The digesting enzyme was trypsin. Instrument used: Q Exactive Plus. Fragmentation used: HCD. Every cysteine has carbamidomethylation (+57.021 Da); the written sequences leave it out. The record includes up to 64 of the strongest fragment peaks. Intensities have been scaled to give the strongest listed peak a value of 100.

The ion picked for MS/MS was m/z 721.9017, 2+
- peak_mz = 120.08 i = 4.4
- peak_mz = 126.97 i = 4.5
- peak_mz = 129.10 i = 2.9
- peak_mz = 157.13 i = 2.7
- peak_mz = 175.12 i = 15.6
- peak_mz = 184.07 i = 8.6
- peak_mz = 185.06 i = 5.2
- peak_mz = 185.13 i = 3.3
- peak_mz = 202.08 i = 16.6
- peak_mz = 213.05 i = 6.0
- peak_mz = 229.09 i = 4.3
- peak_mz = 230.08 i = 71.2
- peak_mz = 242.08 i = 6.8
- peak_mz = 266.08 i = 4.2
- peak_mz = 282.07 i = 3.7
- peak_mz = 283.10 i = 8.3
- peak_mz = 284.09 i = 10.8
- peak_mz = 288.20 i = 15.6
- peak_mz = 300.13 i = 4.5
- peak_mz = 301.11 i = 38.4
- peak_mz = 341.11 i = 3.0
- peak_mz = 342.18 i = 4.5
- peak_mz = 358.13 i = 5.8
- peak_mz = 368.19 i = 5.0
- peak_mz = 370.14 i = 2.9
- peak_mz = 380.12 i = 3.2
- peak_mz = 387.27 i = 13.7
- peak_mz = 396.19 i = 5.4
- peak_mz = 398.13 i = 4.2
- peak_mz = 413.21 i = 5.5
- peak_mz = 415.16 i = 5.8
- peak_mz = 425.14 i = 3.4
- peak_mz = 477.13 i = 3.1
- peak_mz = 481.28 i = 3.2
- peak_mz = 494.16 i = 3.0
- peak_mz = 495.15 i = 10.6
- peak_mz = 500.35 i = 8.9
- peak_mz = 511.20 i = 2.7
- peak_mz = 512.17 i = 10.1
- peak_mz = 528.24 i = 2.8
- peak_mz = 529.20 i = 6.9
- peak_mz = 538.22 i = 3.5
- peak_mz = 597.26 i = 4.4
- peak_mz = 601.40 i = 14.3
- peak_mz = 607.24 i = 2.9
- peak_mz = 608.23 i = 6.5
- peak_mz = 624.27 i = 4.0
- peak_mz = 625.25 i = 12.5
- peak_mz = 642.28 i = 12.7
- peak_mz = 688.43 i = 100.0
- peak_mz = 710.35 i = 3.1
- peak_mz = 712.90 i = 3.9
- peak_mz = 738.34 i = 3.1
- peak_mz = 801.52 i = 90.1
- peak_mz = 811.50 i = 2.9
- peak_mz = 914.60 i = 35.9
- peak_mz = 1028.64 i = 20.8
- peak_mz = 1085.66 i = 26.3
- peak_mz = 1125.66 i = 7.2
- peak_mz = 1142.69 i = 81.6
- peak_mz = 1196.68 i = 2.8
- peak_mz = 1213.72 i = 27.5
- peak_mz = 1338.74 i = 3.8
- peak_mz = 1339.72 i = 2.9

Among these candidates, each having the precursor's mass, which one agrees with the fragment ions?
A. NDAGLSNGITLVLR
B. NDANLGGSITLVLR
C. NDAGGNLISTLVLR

(C)

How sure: very strong
Peak annotations: 688.43 y6; 801.52 y7; 1142.69 y11; 230.08 b2; 301.11 b3; 914.60 y8; 1213.72 y12; 1085.66 y10; 1028.64 y9; 202.08 a2; 175.12 y1; 288.20 y2; 601.40 y5; 387.27 y3; 642.28 b7; 625.25 b7-NH3; 284.09 b3-NH3; 512.17 b6-NH3; 500.35 y4; 283.10 b3-H2O; 1125.66 y11-NH3; 529.20 b6; 213.05 b2-NH3; 358.13 b4; 415.16 b5; 300.13 internal-AGGN; 342.18 internal-GGNL; 229.09 internal-GGN; 398.13 b5-NH3; 624.27 b7-H2O; 712.90 precursor-H2O²⁺; 738.34 b8-NH3; 341.11 b4-NH3